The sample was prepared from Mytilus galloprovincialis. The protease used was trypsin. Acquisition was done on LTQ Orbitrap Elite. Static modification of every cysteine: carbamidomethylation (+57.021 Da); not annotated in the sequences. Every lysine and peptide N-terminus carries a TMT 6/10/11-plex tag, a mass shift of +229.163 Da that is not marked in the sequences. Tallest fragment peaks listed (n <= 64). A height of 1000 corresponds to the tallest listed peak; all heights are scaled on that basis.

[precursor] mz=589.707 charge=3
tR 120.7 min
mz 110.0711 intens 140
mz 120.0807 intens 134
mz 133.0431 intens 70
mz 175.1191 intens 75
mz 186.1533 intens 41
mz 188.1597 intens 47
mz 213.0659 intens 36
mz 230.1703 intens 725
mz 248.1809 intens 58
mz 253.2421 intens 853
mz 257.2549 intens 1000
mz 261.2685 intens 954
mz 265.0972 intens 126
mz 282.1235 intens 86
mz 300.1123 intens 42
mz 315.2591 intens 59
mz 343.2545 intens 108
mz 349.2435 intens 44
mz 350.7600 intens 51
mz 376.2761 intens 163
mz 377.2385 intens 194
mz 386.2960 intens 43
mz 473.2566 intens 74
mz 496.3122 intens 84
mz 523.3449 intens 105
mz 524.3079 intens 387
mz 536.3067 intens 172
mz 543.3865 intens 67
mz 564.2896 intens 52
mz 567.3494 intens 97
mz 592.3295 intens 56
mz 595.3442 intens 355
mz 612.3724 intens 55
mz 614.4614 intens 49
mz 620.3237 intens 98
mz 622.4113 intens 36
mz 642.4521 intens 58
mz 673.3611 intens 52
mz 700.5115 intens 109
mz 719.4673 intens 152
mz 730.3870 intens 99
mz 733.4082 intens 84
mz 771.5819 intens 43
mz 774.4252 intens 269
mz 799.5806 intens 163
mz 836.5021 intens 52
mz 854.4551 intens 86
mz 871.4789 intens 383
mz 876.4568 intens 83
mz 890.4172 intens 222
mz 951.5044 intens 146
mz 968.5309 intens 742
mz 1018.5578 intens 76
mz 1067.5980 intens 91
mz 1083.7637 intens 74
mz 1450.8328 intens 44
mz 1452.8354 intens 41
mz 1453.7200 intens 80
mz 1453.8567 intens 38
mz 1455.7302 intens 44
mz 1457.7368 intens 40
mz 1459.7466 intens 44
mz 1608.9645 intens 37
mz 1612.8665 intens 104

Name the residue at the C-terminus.
It is arginine (R).

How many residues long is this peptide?
11 residues long.

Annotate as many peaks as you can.
* 120.0807 = imm F
* 175.1191 = y1
* 230.1703 = intact tag
* 315.2591 = a1
* 343.2545 = b1
* 350.7600 = b2^2+
* 564.2896 = y4
* 700.5115 = b2
* 771.5819 = a3
* 774.4252 = y6
* 799.5806 = b3
* 854.4551 = y7-NH3
* 871.4789 = y7
* 951.5044 = y8-NH3
* 968.5309 = y8
* 1067.5980 = y9

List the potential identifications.
LKVPPPINQFR, probability 0.99
Probable second peptide in the scan: ENFLCRPVFK, 3+, precursor 590.00. Ions: y1 376.2761, b2 473.2566, y2 523.3449, b3 620.3237, y3 622.4113, y4 719.4673, b4 733.4082